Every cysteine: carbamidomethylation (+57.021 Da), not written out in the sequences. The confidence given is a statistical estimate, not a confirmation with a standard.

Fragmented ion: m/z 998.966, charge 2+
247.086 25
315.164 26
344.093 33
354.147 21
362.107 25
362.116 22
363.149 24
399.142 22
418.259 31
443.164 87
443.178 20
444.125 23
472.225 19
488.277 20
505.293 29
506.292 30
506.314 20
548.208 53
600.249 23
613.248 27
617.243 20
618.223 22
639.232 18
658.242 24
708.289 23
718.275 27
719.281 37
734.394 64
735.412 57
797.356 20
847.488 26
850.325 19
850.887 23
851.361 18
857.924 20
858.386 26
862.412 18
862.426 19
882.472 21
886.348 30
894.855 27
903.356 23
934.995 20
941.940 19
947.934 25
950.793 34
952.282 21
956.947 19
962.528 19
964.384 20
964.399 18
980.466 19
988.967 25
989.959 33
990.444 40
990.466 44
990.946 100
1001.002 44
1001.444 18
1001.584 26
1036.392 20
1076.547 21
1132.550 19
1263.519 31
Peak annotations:
- 418.259: y(4)
- 505.293: y(5)
- 734.394: y(7)
- 847.488: y(8)
- 962.528: y(9)
- 1076.547: y(10)
- 941.940: y(18)²⁺
- 362.116: b(3)
- 548.208: b(5)
- 850.325: b(8)
- 1263.519: b(12)
- 488.277: y(5)-NH3
- 344.093: b(3)-H2O
- 443.164: b(4)-H2O
- 617.243: b(6)-H2O
- 618.223: b(6)-NH3
- 718.275: b(7)-H2O
- 903.356: b(9)-H2O
- 247.086: a(2)
- 989.959: prec-H2O²⁺
- 990.444: prec-NH3²⁺
- 990.466: prec-H2O²⁺ 13C
Interpretation: NCSVSSTNANDITQSLTGK (0.99)
Modified residues: only the fixed ones; Theoretical neutral mass: 1995.9167 Da; Explained intensity: 39%; Backbone bonds with an ion: 10 of 18; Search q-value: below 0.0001; Source protein: Macrophage scavenger receptor types I and II (MSR1, P21757); Observed mass: 1995.917 Da; Order not shown by the fragments: C2-S3, V4-S5, S6-N8, T13-Q14, L16-K19

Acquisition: In terms of species, the sample is from Homo sapiens. Experimental condition: material: esophagogastric junction tissue. The digesting enzyme was trypsin. Mass spectrometer used: autoflex.